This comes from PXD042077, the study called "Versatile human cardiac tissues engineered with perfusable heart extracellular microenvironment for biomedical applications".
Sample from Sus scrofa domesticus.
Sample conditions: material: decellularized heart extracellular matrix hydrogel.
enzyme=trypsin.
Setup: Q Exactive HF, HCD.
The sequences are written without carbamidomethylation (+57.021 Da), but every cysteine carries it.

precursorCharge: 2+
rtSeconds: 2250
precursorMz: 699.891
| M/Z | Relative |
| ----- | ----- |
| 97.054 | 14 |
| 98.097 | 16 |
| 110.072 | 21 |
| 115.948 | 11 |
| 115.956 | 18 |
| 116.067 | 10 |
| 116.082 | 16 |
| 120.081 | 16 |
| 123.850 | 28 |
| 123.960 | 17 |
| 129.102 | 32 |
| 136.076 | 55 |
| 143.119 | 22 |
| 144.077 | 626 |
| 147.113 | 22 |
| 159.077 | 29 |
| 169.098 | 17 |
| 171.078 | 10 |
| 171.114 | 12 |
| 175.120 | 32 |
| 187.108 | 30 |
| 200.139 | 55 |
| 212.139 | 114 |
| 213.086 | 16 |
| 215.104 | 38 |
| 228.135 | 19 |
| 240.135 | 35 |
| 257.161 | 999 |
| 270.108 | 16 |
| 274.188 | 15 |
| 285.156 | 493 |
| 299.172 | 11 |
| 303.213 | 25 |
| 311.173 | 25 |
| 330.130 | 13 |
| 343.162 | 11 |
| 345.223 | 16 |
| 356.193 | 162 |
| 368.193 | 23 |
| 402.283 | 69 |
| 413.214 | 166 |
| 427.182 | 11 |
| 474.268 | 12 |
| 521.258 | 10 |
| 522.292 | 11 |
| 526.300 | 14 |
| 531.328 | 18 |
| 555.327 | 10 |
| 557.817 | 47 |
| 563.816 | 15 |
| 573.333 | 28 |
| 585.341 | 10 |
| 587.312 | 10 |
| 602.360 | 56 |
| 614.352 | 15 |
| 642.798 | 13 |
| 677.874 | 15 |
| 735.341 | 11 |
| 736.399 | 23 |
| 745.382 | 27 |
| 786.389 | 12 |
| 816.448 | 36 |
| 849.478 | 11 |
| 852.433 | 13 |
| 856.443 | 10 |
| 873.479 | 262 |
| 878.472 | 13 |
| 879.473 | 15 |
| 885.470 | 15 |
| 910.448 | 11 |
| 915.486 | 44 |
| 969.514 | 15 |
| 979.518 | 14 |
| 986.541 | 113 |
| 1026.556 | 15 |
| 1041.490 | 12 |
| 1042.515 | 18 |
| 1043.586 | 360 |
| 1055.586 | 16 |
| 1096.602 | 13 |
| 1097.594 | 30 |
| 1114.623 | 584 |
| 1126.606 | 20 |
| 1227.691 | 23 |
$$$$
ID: LGGGALGDVGKALDR (0.90) or LGGGAGLDVGKALDR (0.05)
The order of two neighbouring residues is in doubt.
Matched intensity: 61%
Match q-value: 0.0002
From protein: Ubiquitin-ribosomal protein eS31 fusion protein (RPS27A, A0A4X1W6H9)
Residues: 17-31
Species: Sus scrofa
Precursor neutral mass: 1397.767 Da
Assignments (top candidate): y1 at 175.120 | y4 at 474.268 | y5 at 602.360 | y8 at 873.479 | y10 at 1043.586 | y10^2 at 522.292 | y11 at 1114.623 | y11^2 at 557.817 | b2 at 171.114 | b3 at 228.135 | b4 at 285.156 | b5 at 356.193 | b7 at 526.300 | b13^2 at 555.327 | y5-NH3 at 585.341 | y8-NH3 at 856.443 | y10-NH3 at 1026.556 | y11-H2O at 1096.602 | y11-NH3 at 1097.594 | b12-NH3 at 979.518 | a2 at 143.119 | a3 at 200.139 | a4 at 257.161 | int DV-CO at 187.108 | int DV at 215.104 | int GGAL at 299.172